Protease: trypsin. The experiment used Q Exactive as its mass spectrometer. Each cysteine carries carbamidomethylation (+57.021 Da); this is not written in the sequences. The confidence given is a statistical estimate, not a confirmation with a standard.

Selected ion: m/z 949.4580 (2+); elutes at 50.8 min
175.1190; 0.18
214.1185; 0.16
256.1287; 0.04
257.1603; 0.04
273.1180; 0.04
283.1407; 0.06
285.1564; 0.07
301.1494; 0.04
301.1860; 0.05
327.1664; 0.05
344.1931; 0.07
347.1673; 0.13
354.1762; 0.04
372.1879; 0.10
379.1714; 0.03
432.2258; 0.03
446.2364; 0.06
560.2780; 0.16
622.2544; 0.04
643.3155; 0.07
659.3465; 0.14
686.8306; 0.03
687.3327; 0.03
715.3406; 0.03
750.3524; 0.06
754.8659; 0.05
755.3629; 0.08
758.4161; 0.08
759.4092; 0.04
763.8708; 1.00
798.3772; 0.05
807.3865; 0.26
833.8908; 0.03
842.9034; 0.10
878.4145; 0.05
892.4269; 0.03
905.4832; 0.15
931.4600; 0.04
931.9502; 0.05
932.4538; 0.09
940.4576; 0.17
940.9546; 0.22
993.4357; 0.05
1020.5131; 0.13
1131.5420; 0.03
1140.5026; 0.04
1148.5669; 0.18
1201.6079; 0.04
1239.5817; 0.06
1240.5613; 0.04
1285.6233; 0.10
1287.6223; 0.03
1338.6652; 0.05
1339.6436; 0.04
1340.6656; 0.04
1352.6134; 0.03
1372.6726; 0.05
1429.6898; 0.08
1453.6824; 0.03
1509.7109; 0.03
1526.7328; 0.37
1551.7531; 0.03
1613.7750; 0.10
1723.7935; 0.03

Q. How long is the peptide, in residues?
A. Residue count: 19.

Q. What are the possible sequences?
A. GGVASPGSHQDFVVNVGDR (prob. 0.99)

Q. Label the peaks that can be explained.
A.
- 763.8708: y14++
- 1526.7328: y14+
- 807.3865: y15++
- 940.9546: prec-NH3++
- 175.1190: y1+
- 1148.5669: y10+
- 940.4576: prec-H2O++
- 560.2780: y5+
- 214.1185: b3+
- 905.4832: y8+
- 659.3465: y6+
- 1020.5131: y9+
- 347.1673: y3+
- 842.9034: y16++
- 1285.6233: y11+
- 1613.7750: y15+
- 372.1879: b5+
- 758.4161: y7+
- 1429.6898: y13+
- 755.3629: y14-NH3++
- 344.1931: a5+
- 285.1564: b4+
- 643.3155: y11++
- 446.2364: y4+
- 1239.5817: b13+
- 750.3524: b9+
- 993.4357: b11+
- 798.3772: y15-H2O++
- 878.4145: b10+
- 1372.6726: y12+
- 754.8659: y14-H2O++
- 1140.5026: b12+
- 354.1762: b5-H2O+
- 622.2544: int. PGSHQD
- 256.1287: int. ASP
- 257.1603: a4+
- 273.1180: y2-NH3+
- 715.3406: y13++
- 1551.7531: b16+
- 687.3327: y12++ 13C
- 1509.7109: y14-NH3+
- 686.8306: y12++
- 892.4269: y17++
- 379.1714: int. PGSH
- 1131.5420: y10-NH3+
- 833.8908: y16-H2O++
- 1723.7935: b18+

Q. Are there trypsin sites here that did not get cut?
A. None present.

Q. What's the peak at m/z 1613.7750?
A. The identity of the m/z 1613.7750 peak is y15+: the last 15 residues (SPGSHQDFVVNVGDR), charge 1+.

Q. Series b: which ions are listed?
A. b3, b4, b5, b9, b10, b11, b12, b13, b16 and b18.

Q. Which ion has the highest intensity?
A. The peak at m/z 763.8708 is the ion y14++, which here means the last 14 residues (PGSHQDFVVNVGDR), charge 2+.